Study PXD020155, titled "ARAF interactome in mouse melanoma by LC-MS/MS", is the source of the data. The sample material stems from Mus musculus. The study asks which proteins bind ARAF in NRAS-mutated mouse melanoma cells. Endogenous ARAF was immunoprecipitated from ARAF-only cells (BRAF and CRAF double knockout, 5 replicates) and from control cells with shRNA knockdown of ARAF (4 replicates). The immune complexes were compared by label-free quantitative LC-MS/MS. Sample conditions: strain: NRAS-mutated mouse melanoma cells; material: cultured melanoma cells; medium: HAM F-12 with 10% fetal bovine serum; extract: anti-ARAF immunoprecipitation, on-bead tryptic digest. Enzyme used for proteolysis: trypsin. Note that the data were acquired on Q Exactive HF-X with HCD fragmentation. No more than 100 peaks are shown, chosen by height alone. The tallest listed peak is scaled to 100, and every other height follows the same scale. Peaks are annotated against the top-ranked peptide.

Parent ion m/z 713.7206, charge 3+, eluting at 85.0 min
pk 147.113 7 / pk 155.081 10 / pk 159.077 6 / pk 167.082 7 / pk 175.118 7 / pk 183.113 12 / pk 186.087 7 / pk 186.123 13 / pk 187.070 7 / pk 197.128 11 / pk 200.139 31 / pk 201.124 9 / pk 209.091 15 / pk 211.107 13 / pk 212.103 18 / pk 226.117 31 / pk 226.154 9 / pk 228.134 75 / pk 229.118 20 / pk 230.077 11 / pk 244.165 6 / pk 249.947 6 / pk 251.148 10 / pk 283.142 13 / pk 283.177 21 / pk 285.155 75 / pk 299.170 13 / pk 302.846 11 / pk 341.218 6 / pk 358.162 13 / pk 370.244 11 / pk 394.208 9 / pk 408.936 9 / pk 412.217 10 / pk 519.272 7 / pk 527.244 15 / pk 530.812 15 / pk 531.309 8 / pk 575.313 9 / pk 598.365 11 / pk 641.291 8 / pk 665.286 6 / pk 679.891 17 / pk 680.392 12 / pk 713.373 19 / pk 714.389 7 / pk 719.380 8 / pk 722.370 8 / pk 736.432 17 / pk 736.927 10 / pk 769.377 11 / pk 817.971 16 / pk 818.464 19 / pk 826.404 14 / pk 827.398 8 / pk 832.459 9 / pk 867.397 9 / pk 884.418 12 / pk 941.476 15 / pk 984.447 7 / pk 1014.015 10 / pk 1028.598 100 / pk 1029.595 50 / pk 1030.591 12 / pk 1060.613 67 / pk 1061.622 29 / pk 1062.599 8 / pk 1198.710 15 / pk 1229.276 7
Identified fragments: 175.118 y1+, 722.370 y6+, 1060.613 y9+, 530.812 y9++, 679.891 y12++, 736.432 y13++, 817.971 y14++, 229.118 b2+, 358.162 b3+, 832.459 y7-H2O+, 211.107 b2-H2O+, 201.124 a2+, 299.170 int IGQ, 531.309 y9++ M+1, 680.392 y12++ M+1, 736.927 y13++ M+1, 1061.622 y9+ M+1
Proposed sequence: LDEFYIGQIPLKEVTFAR (90%)
Error: -0.6 ppm | Cleavages seen: 8 of 17 | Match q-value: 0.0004 | Protein match: Histone-lysine N-methyltransferase SETD1A (Setd1a, E9PYH6) | Location: 83-100 | Observed mass: 2138.140 Da | Stretches of unproven order: L1-D2, G7-I9, P10-K12, E13-A17